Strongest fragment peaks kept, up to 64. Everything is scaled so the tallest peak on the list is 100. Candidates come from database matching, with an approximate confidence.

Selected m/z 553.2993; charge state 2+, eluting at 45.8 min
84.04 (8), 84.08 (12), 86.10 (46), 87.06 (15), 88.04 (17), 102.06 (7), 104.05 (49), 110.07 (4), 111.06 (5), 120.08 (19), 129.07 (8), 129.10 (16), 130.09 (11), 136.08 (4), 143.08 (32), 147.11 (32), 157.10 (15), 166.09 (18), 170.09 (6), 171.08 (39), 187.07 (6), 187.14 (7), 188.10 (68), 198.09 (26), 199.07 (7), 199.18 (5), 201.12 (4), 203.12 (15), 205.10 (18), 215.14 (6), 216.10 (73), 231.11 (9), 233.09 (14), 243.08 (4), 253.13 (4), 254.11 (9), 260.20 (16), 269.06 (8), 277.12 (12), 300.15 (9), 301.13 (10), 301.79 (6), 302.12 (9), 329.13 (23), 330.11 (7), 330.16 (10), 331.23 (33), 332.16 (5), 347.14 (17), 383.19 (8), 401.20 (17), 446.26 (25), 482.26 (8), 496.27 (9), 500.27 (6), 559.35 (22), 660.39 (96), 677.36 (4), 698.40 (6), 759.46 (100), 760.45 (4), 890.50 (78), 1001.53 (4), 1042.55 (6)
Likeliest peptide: NTMVTIDALK
ID confidence: very strong
Error: -0.8 ppm
Bonds covered: 9 of 9
From protein: Charged multivesicular body protein 5 (SMACR_06088, A0A8S8ZT05)
Residues: 103-112
Neutral mass: 1104.584 Da
Order not shown by the fragments: none
Assignments:
- imm K-NH3, 84.08
- imm L/I, 86.10
- a1, 87.06
- imm D, 88.04
- imm M, 104.05
- y1-H2O, 129.10
- y1-NH3, 130.09
- y1, 147.11
- internal-DA, 187.07
- internal-TI-CO, 187.14
- a2, 188.10
- b2-H2O, 198.09
- b2-NH3, 199.07
- internal-VT, 201.12
- internal-TM-CO, 205.10
- internal-TI, 215.14
- b2, 216.10
- internal-TM, 233.09
- y2, 260.20
- internal-IDA, 300.15
- b3-H2O, 329.13
- b3-NH3, 330.11
- internal-TID, 330.16
- y3, 331.23
- internal-TMV, 332.16
- b3, 347.14
- internal-TIDA, 401.20
- y4, 446.26
- y9++, 496.27
- y5, 559.35
- y6, 660.39
- y7, 759.46
- y8, 890.50

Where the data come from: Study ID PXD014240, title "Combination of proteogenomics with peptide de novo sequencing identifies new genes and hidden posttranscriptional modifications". Origin (species): Sordaria macrospora. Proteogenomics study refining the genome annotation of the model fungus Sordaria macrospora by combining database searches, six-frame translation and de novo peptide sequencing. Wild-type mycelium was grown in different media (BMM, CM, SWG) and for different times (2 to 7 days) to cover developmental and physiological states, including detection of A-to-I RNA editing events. The sample was digested using trypsin.